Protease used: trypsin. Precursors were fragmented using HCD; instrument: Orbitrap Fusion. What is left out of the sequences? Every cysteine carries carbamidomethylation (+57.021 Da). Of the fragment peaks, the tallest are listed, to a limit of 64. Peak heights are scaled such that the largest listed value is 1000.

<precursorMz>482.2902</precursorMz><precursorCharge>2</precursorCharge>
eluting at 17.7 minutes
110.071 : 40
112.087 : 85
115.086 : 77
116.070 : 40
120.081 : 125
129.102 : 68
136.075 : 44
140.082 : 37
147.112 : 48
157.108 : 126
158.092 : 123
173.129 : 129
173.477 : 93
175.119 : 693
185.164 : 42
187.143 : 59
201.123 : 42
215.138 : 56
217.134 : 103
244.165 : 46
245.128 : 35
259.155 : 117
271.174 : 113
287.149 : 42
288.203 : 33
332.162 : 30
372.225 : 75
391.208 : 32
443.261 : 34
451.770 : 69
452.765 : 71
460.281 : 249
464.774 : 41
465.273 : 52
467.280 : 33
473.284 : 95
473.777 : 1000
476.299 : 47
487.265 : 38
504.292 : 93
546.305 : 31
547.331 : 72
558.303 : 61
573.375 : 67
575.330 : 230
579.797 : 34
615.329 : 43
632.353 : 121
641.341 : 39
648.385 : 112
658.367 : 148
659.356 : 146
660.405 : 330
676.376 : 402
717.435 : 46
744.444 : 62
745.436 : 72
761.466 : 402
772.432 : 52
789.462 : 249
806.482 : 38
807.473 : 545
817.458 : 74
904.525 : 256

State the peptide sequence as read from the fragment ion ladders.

Precursor (2+) at m/z 482.2902: neutral mass 962.566 Da.

y series (read from the C-terminus; start 19.018, water plus a proton):
y1 175.119: +156.101 = R
y2 288.203: +113.084 = L/I
y ion 573.375: +285.172 = a stretch that the mass alone does not identify
y ion 660.405: +87.030 = S
y ion 807.473: +147.068 = F
From the last y ion to the whole peptide (MH+): 156.10 = R

From the N-terminus, the b series, with one proton (1.007) as its origin:
b ion 391.208: +390.201 = a stretch that the mass alone does not identify
b ion 504.292: +113.084 = L/I
b ion 575.330: +71.038 = A
b ion 676.376: +101.046 = T
b ion 789.462: +113.086 = L/I
What is left from the last b ion to MH+ less water: 156.10 = R

So the match is RFSIATLR, and its mass works out to 962.566 Da. The steps do not tell L from I, so the letters chosen there are not shown by the ladders.

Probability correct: 0.99
Peak identities: {"112.087": "Imm-R-NH3", "120.081": "Imm-F", "157.108": "y1-H2O", "158.092": "y1-NH3", "173.129": "int SI-CO", "175.119": "y1", "187.143": "int TL-CO", "201.123": "int SI", "215.138": "int TL", "271.174": "y2-NH3", "287.149": "b2-NH3", "288.203": "y2", "372.225": "y3-NH3", "391.208": "b3", "443.261": "y4-NH3", "473.284": "precursor-H2O++", "473.777": "precursor-NH3++", "476.299": "a4", "487.265": "b4-NH3", "504.292": "b4", "547.331": "a5", "558.303": "b5-NH3", "573.375": "y5", "575.330": "b5", "648.385": "a6", "658.367": "b6-H2O", "659.356": "b6-NH3", "660.405": "y6", "676.376": "b6", "761.466": "a7", "772.432": "b7-NH3", "789.462": "b7", "807.473": "y7"}